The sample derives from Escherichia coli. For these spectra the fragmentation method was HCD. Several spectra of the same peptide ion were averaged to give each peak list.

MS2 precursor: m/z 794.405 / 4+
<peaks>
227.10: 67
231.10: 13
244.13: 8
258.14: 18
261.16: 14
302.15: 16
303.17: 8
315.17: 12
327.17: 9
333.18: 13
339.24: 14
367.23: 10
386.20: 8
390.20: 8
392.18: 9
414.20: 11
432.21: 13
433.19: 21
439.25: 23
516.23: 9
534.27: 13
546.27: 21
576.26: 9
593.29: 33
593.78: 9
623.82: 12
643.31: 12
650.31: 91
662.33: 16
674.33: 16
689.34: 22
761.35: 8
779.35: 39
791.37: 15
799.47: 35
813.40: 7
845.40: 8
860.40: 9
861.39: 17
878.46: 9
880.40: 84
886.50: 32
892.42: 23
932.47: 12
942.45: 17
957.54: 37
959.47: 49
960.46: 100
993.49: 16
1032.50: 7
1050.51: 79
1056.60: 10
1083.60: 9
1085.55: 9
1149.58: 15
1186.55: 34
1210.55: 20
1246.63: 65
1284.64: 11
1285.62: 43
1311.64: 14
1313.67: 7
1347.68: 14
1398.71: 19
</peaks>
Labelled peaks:
y3 +EGK: 333.18
y5 +PY: 593.29
y6 +G: 650.31
y7 +E: 779.35
y8 +T: 880.40
y9 +I: 993.49
y10 +G: 1050.51
y11 +V: 1149.58
y12 +P: 1246.63
y12^2: 623.82
y13 +T: 1347.68
b4: 576.26
b5 +L: 689.34
b7 +N(deam)G: 861.39
b8 +V: 960.46
b10 +PE: 1186.55
b10^2: 593.78
b11 +V: 1285.62
b11^2: 643.31
b12 +I: 1398.71
y3-18: 315.17
y7-18: 761.35
y10-18: 1032.50
b8-18: 942.45
a8: 932.47
internal PE: 227.10
internal TE: 231.10
internal SGV: 244.13
internal GVT: 258.14
internal PVGI: 367.23
internal PEVI: 439.25
Interpretation: FYQHLN(deam)GVPEVIVSSGVTPVGITEGPYEGK (99%)
Modified residues: deamidation on N6
Matched intensity: 64%
Bond coverage: 17 of 29
Order not fixed by the main ion series: F1-H4, N6-G7, P9-E10, V13-V17, P26-Y27, E28-K30